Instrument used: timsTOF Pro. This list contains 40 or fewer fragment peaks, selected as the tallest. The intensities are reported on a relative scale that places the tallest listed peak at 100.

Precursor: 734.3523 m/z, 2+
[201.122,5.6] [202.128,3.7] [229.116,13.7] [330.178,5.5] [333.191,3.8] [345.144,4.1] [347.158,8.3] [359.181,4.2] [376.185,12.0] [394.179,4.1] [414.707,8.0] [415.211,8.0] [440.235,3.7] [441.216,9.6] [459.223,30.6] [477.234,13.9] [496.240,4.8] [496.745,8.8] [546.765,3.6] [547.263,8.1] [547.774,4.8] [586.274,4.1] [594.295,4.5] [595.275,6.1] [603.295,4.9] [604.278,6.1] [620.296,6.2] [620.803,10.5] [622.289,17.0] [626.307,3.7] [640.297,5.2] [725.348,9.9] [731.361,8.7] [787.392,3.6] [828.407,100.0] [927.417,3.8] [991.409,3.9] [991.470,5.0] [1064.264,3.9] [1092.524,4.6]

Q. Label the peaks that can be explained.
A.
m/z 440.24: y3
m/z 603.30: y4
m/z 731.36: y5
m/z 828.41: y6
m/z 414.71: y6^2+
m/z 991.47: y7
m/z 496.24: y7^2+
m/z 1092.52: y8
m/z 546.77: y8^2+
m/z 620.30: y9^2+
m/z 229.12: b2
m/z 376.19: b3
m/z 477.23: b4
m/z 640.30: b5
m/z 586.27: y4-NH3
m/z 459.22: b4-H2O
m/z 622.29: b5-H2O
m/z 201.12: a2
m/z 725.35: p-H2O^2+
m/z 415.21: y6^2+ iso1

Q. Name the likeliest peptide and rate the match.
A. EVFTYPQYQHR
Confidence in the match: confident
Alternative assignments: none found

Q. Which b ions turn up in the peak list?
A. b2, b3, b4 and b5.

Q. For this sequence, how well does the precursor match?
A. A theoretical m/z of 734.3544 puts the error at -2.9 ppm.

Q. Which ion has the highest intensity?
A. For m/z 828.407, the assignment is y6: the last 6 residues (PQYQHR), charge 1+.

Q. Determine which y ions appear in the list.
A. y3, y4, y5, y6, y7, y8 and y9.